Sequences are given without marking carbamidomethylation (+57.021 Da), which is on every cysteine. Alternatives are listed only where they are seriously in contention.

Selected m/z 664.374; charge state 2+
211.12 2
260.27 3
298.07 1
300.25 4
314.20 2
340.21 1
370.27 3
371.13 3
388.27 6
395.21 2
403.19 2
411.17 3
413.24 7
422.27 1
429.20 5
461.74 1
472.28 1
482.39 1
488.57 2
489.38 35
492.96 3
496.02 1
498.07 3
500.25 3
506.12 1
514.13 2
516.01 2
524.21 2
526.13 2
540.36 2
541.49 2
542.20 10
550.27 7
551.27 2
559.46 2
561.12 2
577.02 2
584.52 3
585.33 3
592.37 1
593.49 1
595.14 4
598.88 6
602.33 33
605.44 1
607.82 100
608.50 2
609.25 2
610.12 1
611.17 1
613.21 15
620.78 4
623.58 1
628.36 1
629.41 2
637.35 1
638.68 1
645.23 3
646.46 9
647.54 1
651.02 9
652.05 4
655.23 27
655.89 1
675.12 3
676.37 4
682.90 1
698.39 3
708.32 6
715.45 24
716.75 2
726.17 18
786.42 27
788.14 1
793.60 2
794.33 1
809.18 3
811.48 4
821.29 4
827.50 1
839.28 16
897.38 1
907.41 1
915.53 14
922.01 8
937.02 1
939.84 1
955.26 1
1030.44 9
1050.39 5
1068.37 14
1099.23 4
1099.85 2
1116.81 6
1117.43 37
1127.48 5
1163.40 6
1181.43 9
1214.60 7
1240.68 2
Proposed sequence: LPSDEALLTQIK
Probability correct: 99%
Other possibilities: n/a
Mods: none; Elemental formula: C59H102N14O20; Theoretical neutral mass: 1326.7395 Da; Explained intensity: 71%; Backbone bonds with an ion: 11 of 11; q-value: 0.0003; Neutral mass: 1326.733 Da; Order not shown by the fragments: none
Assignments:
y2	260.27
y3-H2O	370.27
y3	388.27
b4-H2O	395.21
b4	413.24
y4	489.38
b5-H2O	524.21
b5	542.20
b6-H2O	595.14
y5	602.33
y11(2+)	607.82
b6	613.21
precursor-H2O(2+)	655.23
b7-H2O	708.32
y6	715.45
b7	726.17
y7	786.42
a8	811.48
b8-H2O	821.29
b8	839.28
y8	915.53
y9	1030.44
b10-H2O	1050.39
b10	1068.37
y10	1117.43
b11	1181.43
y11	1214.60

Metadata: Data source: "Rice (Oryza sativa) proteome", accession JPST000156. The material is from Oryza sativa. The sample: material: undifferentiated cultured cells; extract: tryptic digest; fraction: IEF fraction 1. Digested with trypsin. MS instrument: LTQ Orbitrap. Fragment tolerance: 0.5 m/z.